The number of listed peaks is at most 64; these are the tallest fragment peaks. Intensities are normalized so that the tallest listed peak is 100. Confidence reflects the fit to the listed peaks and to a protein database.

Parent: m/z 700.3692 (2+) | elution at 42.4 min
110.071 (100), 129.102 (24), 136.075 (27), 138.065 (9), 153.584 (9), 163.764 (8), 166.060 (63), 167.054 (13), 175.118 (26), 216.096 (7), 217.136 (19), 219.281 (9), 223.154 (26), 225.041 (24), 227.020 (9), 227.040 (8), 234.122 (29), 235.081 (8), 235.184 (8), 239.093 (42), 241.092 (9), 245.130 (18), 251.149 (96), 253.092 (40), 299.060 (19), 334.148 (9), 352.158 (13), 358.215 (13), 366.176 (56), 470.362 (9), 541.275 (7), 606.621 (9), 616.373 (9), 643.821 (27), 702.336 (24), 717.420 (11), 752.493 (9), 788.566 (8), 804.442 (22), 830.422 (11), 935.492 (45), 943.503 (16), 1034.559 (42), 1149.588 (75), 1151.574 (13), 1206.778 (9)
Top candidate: IHDVMSTGVLTAR
ID confidence: 99%
Elemental formula: C59H102N18O19S | Error: -3.6 ppm | Explained intensity: 54% | Source protein: CBS domain-containing protein (NITMOv2_1481, A0A0K2GAE2) | Position in protein: 3-15 | Neutral mass: 1398.724 Da
Fragment matches:
110.071 immonium H
175.118 y1
223.154 a2
251.149 b2
253.092 int HD
352.158 int HDV
366.176 b3
616.373 y6
643.821 y12^2+
717.420 y7
804.442 y8
935.492 y9
1034.559 y10
1149.588 y11

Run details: Organism of origin: Nitrospira moscoviensis. Recorded for this sample: run type: fraction series; strain: M-1; genome: NZ_CP011801.1; material: cells; medium: NOB mineral salts medium with nitrite; setting: membrane bioreactor, steady state; extract: soluble protein fraction, high pH reversed-phase fractionated; fraction: high pH fraction 6. Digestion of the proteins employed trypsin. Data acquired on Q Exactive.